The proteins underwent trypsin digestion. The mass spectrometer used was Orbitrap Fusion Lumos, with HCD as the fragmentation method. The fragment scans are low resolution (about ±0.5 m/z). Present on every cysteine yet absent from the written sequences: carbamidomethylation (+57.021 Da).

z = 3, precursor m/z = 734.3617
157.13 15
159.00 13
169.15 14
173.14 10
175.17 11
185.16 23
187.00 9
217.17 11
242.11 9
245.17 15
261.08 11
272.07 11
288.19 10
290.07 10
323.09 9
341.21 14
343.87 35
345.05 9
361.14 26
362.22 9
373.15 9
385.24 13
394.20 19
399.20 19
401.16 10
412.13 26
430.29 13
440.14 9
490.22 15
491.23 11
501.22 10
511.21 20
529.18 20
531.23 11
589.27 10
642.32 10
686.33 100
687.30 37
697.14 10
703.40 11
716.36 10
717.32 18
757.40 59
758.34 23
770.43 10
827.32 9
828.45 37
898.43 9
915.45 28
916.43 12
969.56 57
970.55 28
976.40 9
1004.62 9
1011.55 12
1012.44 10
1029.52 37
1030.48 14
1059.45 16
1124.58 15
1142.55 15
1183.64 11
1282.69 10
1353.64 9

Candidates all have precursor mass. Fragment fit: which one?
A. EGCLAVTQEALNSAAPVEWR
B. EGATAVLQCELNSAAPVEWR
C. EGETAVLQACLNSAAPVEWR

Candidate B: EGATAVLQCELNSAAPVEWR. Matched b and y ions stand at 15 for A, 19 for B and 15 for C.

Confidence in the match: 99%
Fragment assignments: y_1-H2O at 157.13, imm. W at 159.00, y_1 at 175.17, b_2 at 187.00, b_4-H2O at 341.21, y_5 2+ at 343.87, y_2 at 361.14, y_2 M+1 at 362.22, b_5-H2O at 412.13, b_5 at 430.29, y_3 at 490.22, a_6 at 501.22, b_6-H2O at 511.21, b_6 at 529.18, y_4 at 589.27, b_7 at 642.32, y_5 at 686.33, y_12 2+ at 716.36, y_6 at 757.40, b_8 at 770.43, y_7 at 828.45, y_8-NH3 at 898.43, y_8 at 915.45, y_8 M+1 at 916.43, y_9 at 1029.52, y_9 M+1 at 1030.48, b_10 at 1059.45, y_10-H2O at 1124.58, y_10 at 1142.55